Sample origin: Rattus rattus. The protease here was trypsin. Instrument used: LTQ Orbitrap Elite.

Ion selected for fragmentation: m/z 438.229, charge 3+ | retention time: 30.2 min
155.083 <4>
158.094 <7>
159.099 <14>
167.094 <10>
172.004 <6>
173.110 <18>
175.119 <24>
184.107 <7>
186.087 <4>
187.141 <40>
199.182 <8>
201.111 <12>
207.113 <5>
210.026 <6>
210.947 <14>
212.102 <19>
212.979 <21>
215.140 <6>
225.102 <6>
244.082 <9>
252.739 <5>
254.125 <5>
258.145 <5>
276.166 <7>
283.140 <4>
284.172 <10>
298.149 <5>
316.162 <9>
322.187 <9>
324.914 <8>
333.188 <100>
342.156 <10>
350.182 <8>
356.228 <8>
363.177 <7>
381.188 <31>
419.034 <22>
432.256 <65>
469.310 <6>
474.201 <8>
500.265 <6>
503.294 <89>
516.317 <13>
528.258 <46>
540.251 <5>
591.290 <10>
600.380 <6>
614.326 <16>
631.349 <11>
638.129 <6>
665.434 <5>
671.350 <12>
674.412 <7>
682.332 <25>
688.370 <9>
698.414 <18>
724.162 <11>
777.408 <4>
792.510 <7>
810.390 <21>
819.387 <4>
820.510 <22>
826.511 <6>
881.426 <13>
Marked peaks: y1 = 175.119, y2 = 276.166, y3 = 333.188, y4 = 432.256, y5 = 503.294, y6 = 631.349, y7 = 688.370, b3 = 381.188, b4 = 528.258, b6 = 682.332, b7 = 810.390, b8 = 881.426, y1-NH3 = 158.094, y3-NH3 = 316.162, y6-NH3 = 614.326, y7-NH3 = 671.350, b3-H2O = 363.177, a4 = 500.265, internal PG = 155.083, internal GQ = 186.087, internal VGT = 258.145, internal PGQ = 283.140, internal H[Carbamidomethyl]F = 342.156
Top candidate: SVH[Carbamidomethyl]FPGQAVGTR
Confidence in the match: 0.40
Not ruled out: [Carbamidomethyl]-SVHFPGQAVGTR, 0.30; none of these, 0.30
Observed mass: 1311.665 Da